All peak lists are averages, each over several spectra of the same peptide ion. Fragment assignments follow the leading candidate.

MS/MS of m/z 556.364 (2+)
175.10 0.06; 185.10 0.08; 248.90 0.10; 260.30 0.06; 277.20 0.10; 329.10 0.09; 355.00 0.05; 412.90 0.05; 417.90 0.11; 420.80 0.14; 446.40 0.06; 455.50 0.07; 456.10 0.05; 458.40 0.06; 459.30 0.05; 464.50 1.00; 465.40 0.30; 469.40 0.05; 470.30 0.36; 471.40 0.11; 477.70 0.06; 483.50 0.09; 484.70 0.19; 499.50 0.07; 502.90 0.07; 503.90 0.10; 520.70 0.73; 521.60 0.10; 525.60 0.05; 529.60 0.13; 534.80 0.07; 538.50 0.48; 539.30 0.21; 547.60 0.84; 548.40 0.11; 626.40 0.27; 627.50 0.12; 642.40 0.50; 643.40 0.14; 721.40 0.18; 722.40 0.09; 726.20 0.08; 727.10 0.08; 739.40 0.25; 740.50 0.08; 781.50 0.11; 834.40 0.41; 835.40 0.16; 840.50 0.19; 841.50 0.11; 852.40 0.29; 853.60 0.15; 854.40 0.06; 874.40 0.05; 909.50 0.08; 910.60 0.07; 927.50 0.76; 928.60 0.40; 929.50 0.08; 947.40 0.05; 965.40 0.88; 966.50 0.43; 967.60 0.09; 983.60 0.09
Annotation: 185.10 b2, 260.30 y2, 355.00 b4-H2O, 420.80 y7^2+, 464.50 y8^2+, 470.30 y4, 471.40 y4 iso1, 483.50 b9^2+, 520.70 y9^2+, 547.60 prec-H2O^2+, 626.40 y5, 627.50 y5 iso1, 642.40 b6, 643.40 b6 iso1, 721.40 b7-H2O, 739.40 b7 or y6, 834.40 b8-H2O, 840.50 y7, 841.50 y7 iso1, 852.40 b8, 853.60 b8 iso1, 909.50 y8-H2O, 927.50 y8, 928.60 y8 iso1
Leading candidate: ALSTLRPLLK [99%]
Modifications: none | Share of listed intensity explained: 59% | Cleavages seen: 7 of 9 | Organism: Rattus norvegicus | Order not shown by the fragments: T4-L5, P7-L8

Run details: The analysed material came from Rattus norvegicus. Tandem mass spectra were obtained by CID. The fragment scans are low resolution (about ±0.5 m/z).